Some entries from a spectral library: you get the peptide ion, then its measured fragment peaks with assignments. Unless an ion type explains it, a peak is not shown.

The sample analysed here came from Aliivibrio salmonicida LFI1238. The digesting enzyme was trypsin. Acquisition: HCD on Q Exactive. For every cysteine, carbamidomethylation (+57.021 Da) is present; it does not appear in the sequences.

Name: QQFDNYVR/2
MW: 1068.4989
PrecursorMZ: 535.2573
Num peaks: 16
84.04 567 imm Q-NH3
88.04 88 imm D
101.07 257 a1
120.08 999 imm F
136.08 176 imm Y
158.09 94 y1-NH3
175.12 676 y1
239.11 366 b2-H2O
240.10 534 b2-NH3
257.12 88 b2
274.19 316 y2
437.25 165 y3
526.25 470 precursor-H2O^2
551.29 397 y4
666.32 268 y5
813.39 297 y6
Probability correct: 99%

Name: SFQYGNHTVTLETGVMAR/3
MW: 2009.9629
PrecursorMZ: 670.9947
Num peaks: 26
175.12 158 y1
187.14 101 int TL-CO
207.11 999 a2
215.14 88 int TL
235.11 196 b2
246.16 52 y2
276.13 45 int FQ
360.17 46 y3-NH3
363.17 74 b3
377.20 141 y3
476.27 87 y4
533.29 303 y5
634.33 404 y6
648.84 40 y12-H2O^2
745.36 72 y7-H2O
763.38 295 y7
816.40 45 y15-NH3^2
824.91 64 y15^2
876.46 123 y8
879.93 49 y16-H2O^2
880.43 123 y16-NH3^2
959.50 44 y9-H2O
977.51 265 y9
1076.58 132 y10
1117.50 56 b10-H2O
1177.62 130 y11
Probability correct: 99%

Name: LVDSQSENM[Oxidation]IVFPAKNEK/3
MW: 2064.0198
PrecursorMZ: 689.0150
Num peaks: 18
147.11 142 y1
185.16 999 a2
187.11 485 int VD-CO
213.16 285 b2
215.10 380 int VD
216.10 70 int SQ
297.19 89 int PAK
313.11 71 int DSQ-H2O
328.19 136 b3
331.12 75 int DSQ
390.20 151 y3
518.29 85 y4
686.38 598 y6
718.37 140 y12^2
833.45 445 y7
895.44 74 b16^2
926.94 79 y16^2
932.52 250 y8
Probability correct: 99%

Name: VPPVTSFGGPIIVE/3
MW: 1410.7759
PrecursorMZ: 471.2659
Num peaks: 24
102.06 243 imm E
120.08 963 imm F
130.05 388 y1-H2O
148.06 999 y1
155.08 44 int GP
169.13 203 a2
183.15 247 int PI-CO
185.16 98 int IV-CO
197.13 211 b2
201.12 57 int VT
211.14 101 int PI
212.10 72 int GGP
213.16 58 int IV
247.13 291 y2
294.18 162 b3
325.19 69 int GGPI
365.25 40 a4
393.25 63 b4
395.23 91 int PPVT
563.32 89 b6-H2O
581.33 49 b6
814.45 45 a9
842.44 276 b9
1052.58 66 b11
Probability correct: 99%